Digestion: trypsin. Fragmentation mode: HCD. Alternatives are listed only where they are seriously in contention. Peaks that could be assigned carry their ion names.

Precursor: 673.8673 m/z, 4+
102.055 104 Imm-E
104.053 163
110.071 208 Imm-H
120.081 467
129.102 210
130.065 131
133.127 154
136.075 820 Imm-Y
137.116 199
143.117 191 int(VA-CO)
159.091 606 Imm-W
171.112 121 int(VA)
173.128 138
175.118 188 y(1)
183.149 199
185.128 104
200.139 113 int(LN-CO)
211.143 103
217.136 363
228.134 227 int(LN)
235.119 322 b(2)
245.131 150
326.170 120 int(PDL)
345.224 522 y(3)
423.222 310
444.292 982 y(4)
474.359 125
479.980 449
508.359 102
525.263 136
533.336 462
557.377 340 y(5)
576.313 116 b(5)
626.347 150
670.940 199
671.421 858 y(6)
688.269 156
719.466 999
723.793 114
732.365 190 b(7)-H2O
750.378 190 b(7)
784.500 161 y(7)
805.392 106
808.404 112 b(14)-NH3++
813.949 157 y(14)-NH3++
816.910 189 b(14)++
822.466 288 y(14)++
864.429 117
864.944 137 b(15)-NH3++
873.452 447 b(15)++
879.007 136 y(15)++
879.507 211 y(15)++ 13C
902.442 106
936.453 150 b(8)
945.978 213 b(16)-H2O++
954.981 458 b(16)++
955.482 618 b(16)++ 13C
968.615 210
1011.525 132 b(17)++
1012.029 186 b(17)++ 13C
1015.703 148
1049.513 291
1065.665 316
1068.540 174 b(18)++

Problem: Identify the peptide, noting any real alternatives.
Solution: HPELVSSWLQSRPDLYLNLVAVR
Confidence in the match: 0.99

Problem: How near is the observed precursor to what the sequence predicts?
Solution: The error is -3.6 ppm, given a calculated m/z of 673.8697.

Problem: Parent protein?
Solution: MTRF1L release factor glutamine methyltransferase (HEMK1, Q9Y5R4), residues 299 to 321.

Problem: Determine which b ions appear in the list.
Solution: b2, b5, b7, b8, b14, b15, b16, b17 and b18.